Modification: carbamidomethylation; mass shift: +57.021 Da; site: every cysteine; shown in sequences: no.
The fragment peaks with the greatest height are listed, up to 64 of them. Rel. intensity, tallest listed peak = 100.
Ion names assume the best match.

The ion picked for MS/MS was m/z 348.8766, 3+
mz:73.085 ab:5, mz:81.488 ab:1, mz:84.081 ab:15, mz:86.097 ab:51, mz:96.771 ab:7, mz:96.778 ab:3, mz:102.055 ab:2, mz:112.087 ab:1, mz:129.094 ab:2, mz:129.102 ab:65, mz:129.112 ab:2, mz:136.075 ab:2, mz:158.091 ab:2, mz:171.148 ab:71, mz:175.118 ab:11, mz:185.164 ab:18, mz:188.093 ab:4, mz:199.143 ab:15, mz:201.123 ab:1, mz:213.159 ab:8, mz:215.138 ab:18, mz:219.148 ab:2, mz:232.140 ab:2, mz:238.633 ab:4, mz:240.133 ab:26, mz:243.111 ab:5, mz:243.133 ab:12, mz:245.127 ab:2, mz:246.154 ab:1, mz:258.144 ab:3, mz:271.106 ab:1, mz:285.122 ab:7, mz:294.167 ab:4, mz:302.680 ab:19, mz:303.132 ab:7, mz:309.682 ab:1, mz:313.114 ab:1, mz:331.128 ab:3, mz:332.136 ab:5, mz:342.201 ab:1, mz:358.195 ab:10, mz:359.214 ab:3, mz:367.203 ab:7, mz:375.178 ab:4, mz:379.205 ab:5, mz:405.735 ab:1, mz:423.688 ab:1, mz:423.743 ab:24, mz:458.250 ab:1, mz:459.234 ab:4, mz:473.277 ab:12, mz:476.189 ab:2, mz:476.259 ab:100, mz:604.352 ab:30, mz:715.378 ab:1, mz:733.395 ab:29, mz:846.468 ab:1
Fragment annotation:
immonium K-NH3: 84.081
immonium L/I: 86.097
immonium E: 102.055
immonium R-NH3: 112.087
immonium R: 129.112
y1-NH3+: 158.091
a2+: 171.148
y1+: 175.118
int VI-CO: 185.164
b2+: 199.143
int VI: 213.159
int IE-CO: 215.138
y2+: 232.140
y4++: 238.633
int EK-H2O: 240.133
int IE: 243.133
int PF: 245.127
int EK: 258.144
y5-NH3++: 294.167
y5++: 302.680
int VIE: 342.201
y6-H2O++: 358.195
y6++: 367.203
y3+: 379.205
y7++: 423.743
y4-H2O+: 458.250
y4-NH3+: 459.234
y8++: 473.277
y4+: 476.259
y5+: 604.352
y6-H2O+: 715.378
y6+: 733.395
Putative peptide: VVIEKPFGR
Match probability: 99%
Runners-up: none
Modifications: none
Molecular formula: C49H81N13O12
Calculated mass: 1043.6128 Da
Mass error: -4.6 ppm
Bonds covered: 8 of 8
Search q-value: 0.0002
Measured neutral mass: 1043.608 Da

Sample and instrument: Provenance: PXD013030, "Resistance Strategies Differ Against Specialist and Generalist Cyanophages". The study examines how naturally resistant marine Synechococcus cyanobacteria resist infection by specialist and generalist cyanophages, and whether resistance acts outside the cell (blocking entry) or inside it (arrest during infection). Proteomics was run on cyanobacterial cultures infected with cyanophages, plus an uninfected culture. Sample details: organism: Synechococcus; treatment: cyanophage infection. Digest: trypsin. Fragment spectra were generated by HCD and measured on Q Exactive.